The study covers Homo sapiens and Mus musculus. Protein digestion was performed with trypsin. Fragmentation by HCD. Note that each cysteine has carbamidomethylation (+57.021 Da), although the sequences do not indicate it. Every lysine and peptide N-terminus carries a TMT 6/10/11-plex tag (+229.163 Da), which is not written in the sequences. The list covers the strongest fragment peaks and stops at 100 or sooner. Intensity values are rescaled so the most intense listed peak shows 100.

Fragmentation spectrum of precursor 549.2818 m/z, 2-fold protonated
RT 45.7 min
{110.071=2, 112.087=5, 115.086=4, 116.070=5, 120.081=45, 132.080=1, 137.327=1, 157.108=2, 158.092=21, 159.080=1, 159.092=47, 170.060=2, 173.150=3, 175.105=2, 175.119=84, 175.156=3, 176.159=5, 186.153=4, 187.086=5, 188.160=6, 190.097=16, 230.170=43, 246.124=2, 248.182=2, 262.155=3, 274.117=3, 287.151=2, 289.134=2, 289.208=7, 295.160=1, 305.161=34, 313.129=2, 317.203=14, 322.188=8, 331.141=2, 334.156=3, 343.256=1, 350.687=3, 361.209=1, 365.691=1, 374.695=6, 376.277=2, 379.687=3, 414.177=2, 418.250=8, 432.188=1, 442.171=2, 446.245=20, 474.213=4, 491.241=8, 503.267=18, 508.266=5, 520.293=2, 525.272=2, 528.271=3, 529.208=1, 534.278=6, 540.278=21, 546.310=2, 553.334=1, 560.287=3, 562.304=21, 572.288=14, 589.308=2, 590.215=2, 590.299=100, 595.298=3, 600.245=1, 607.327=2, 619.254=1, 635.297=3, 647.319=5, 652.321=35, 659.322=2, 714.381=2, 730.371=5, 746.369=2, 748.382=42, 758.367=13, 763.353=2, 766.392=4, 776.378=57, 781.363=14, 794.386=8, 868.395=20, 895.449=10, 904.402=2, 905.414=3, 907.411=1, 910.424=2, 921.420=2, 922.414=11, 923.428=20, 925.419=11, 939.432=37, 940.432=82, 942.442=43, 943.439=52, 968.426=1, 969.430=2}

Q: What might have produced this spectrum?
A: {"SEGSWFR": 0.99}

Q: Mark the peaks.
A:
imm(R-NH3): 112.087
imm(F): 120.081
y1-H2O: 157.108
y1-NH3: 158.092
imm(W): 159.092
y1: 175.119
intact tag: 230.170
internal SW-CO: 246.124
internal SW: 274.117
a1: 289.208
y2-NH3: 305.161
internal GSW-H2O: 313.129
b1: 317.203
y2: 322.188
internal GSW: 331.141
internal WF: 334.156
a2: 418.250
b2: 446.245
y3-NH3: 491.241
b3: 503.267
y3: 508.266
precursor-H2O++: 540.278
a4: 562.304
b4-H2O: 572.288
b4: 590.299
y4: 595.298
y5-NH3: 635.297
y5: 652.321
a5: 748.382
b5-H2O: 758.367
y6-H2O: 763.353
b5: 776.378
y6: 781.363

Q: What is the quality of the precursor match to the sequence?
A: That is an error of -1.3 ppm, since the calculated m/z is 549.2825.

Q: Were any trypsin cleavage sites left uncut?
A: No.

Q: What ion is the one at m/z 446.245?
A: The peak at m/z 446.245 is the ion b2, which here means the first 2 residues (SE), charge 1+.